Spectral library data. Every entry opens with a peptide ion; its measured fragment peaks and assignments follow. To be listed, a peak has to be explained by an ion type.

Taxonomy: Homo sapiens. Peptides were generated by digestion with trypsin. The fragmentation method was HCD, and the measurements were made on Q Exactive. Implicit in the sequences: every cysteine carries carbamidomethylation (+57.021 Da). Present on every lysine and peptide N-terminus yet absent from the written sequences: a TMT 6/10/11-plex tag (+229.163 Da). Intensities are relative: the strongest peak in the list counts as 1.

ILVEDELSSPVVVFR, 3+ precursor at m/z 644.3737
120.081(0.060) (Imm-F)|158.092(0.047) (y1-NH3)|169.134(0.236) (internal PV-CO)|175.119(0.210) (y1)
197.129(0.271) (internal PV)|199.144(0.036) (internal VV)|217.082(0.049) (internal ED-CO)|227.066(0.101) (internal ED-H2O)
230.170(0.334) (intact tag)|245.077(0.184) (internal ED)|284.160(0.067) (internal SPV)|296.197(0.216) (internal PVV)
305.161(0.132) (y2-NH3)|315.260(0.149) (a1)|322.187(0.096) (y2)|343.254(0.401) (b1)
344.145(0.053) (internal VED)|358.727(0.063) (y6++)|371.193(0.051) (internal SSPV)|383.228(0.036) (internal SPVV)
395.265(0.063) (internal PVVV)|404.229(0.057) (y3-NH3)|421.256(0.138) (y3)|428.343(0.039) (a2)
456.339(0.616) (b2)|520.325(0.347) (y4)|527.412(0.054) (a3)|555.407(0.552) (b3)
619.393(0.194) (y5)|656.457(0.047) (a4)|684.449(0.350) (b4)|716.446(0.617) (y6)
799.477(1.000) (b5)|803.478(0.258) (y7)|890.510(0.492) (y8)|900.525(0.181) (a6)
928.520(0.669) (b6)|1003.594(0.076) (y9)|1041.603(0.058) (b7)|1110.625(0.042) (b8-H2O)
Assignment confidence: almost certain, 99%

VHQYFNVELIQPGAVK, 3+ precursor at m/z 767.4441
120.081(0.055) (Imm-F)|136.076(0.061) (Imm-Y)|155.082(0.060) (internal PG)|186.124(0.038) (internal NV-CO)
214.119(0.041) (internal NV)|226.118(0.079) (internal QP)|229.118(0.035) (internal VE)|230.170(0.263) (intact tag)
243.134(0.030) (internal EL)|262.118(0.057) (internal FN)|297.681(0.271) (b3++)|301.244(0.031) (a1)
329.238(0.107) (b1)|343.161(0.034) (internal NVE)|350.731(0.079) (y5++)|376.275(0.489) (y1)
379.213(0.310) (b4++)|438.302(0.027) (a2)|452.747(0.211) (b5++)|466.297(0.229) (b2)
475.344(0.214) (y2)|501.256(0.049) (b6-NH3++)|509.769(0.958) (b6++)|546.381(0.123) (y3)
550.300(0.028) (b7-H2O++)|550.793(0.028) (b7-NH3++)|559.303(0.420) (b7++)|566.363(0.033) (a3)
594.356(0.287) (b3)|603.403(0.265) (y4)|615.312(0.089) (b8-NH3++)|623.824(0.294) (b8++)
700.455(1.000) (y5)|729.426(0.050) (a4)|757.419(0.194) (b4)|811.487(0.150) (y6-NH3)
828.512(0.049) (y6)|876.494(0.033) (a5)|904.488(0.126) (b5)|1018.531(0.177) (b6)
1117.598(0.056) (b7)|1246.641(0.142) (b8)|1359.726(0.052) (b9)
Assignment confidence: almost certain, 99%

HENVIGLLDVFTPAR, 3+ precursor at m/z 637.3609
120.081(0.074) (Imm-F)|143.118(0.061) (internal IG-CO)|169.097(0.066) (internal PA)|171.113(0.076) (internal IG)
175.119(0.202) (y1)|184.118(0.025) (b1++)|229.118(0.065) (internal LD)|229.129(0.024) (y2-NH3)
230.170(0.147) (intact tag)|248.639(0.099) (b2++)|284.196(0.021) (internal IGL)|305.661(1.000) (b3++)
326.182(0.375) (y3-NH3)|339.233(0.029) (a1)|343.209(0.192) (y3)|346.189(0.037) (b4-H2O++)
355.195(0.513) (b4++)|367.229(0.249) (b1)|399.224(0.069) (internal GLLD)|411.736(0.035) (b5++)
426.248(0.027) (y4-H2O)|427.230(0.034) (y4-NH3)|431.244(0.026) (b6-H2O++)|440.247(0.290) (b6++)
444.256(0.221) (y4)|496.272(0.236) (b2)|573.314(0.026) (y5-H2O)|582.319(0.064) (a3)
591.325(0.311) (y5)|610.315(0.696) (b3)|681.387(0.297) (a4)|690.393(0.385) (y6)
709.383(0.566) (b4)|787.409(0.027) (y7-H2O)|805.420(0.386) (y7)|822.469(0.183) (b5)
879.489(0.395) (b6)|918.506(0.199) (y8)|992.573(0.069) (b7)|1070.597(0.025) (y10-H2O)
1088.610(0.268) (y10)
Assignment confidence: almost certain, 99%

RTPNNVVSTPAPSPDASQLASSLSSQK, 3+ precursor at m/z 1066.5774
185.092(0.080) (internal PS)|213.087(0.115) (internal PD)|230.170(0.289) (intact tag)|284.124(0.271) (internal PDA)
371.155(0.090) (internal SPDA)|376.276(0.635) (y1)|397.172(0.116) (internal PSPD)|406.730(0.076) (b5++)
456.265(0.315) (b6++)|499.214(0.092) (internal PDASQ)|504.336(0.255) (y2)|505.799(0.089) (b7++)
549.316(0.243) (b8++)|555.243(0.095) (internal PSPDAS)|590.835(0.337) (b9-H2O++)|591.367(0.310) (y3)
599.840(0.438) (b9++)|678.398(0.823) (y4)|683.885(0.480) (b11++)|791.483(0.387) (y5)
878.518(0.509) (y6)|881.967(0.361) (b15++)|883.534(0.093) (a6)|911.521(0.115) (b6)
965.544(0.827) (y7)|982.599(0.131) (a7)|1010.597(0.296) (b7)|1025.028(0.297) (b18++)
1036.580(1.000) (y8)|1081.576(0.293) (b19++)|1097.630(0.114) (b8)|1149.663(0.447) (y9)
1170.676(0.406) (a9)|1180.660(0.139) (b9-H2O)|1198.671(0.521) (b9)|1338.766(0.447) (a11)
1349.727(0.105) (b11-NH3)|1364.757(0.266) (y11)|1366.766(0.679) (b11)|1435.797(0.119) (y12)
1522.852(0.148) (a13)|1550.831(0.281) (b13)|1647.867(0.293) (y14)
Assignment confidence: almost certain, 99%

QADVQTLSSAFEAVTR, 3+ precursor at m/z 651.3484
120.081(0.151) (Imm-F)|158.093(0.035) (y1-NH3)|175.119(0.152) (y1)|187.144(0.070) (internal TL-CO)
201.124(0.040) (internal LS)|215.139(0.030) (internal TL)|219.113(0.023) (internal AF)|230.170(0.212) (intact tag)
249.123(0.029) (internal FE-CO)|259.140(0.072) (y2-NH3)|276.166(0.047) (y2)|277.118(0.081) (internal FE)
330.234(0.030) (a1)|348.156(0.099) (internal AFE)|358.228(0.114) (b1)|375.235(0.039) (y3)
429.267(0.082) (b2)|446.272(0.173) (y4)|544.293(1.000) (b3)|575.315(0.114) (y5)
615.367(0.035) (a4)|643.362(0.413) (b4)|722.384(0.192) (y6)|743.423(0.036) (a5)
771.420(0.309) (b5)|793.422(0.115) (y7)|854.458(0.212) (b6-H2O)|872.469(0.126) (b6)
880.453(0.153) (y8)|949.473(0.029) (y9-H2O)|967.484(0.315) (y9)|1080.567(0.047) (y10)
1181.617(0.056) (y11)
Assignment confidence: almost certain, 99%

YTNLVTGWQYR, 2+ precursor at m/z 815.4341
136.076(0.110) (Imm-Y)|158.093(0.056) (y1-NH3)|159.092(0.106) (Imm-W)|175.119(0.172) (y1)
230.170(1.000) (intact tag)|365.239(0.093) (a1)|393.235(0.090) (b1)|494.282(0.043) (b2)
608.325(0.106) (b3)|721.410(0.122) (b4)|820.480(0.084) (b5)|909.458(0.043) (y7)
978.549(0.063) (b7)|1136.591(0.063) (y9)|1237.632(0.118) (y10)
Assignment confidence: almost certain, 99%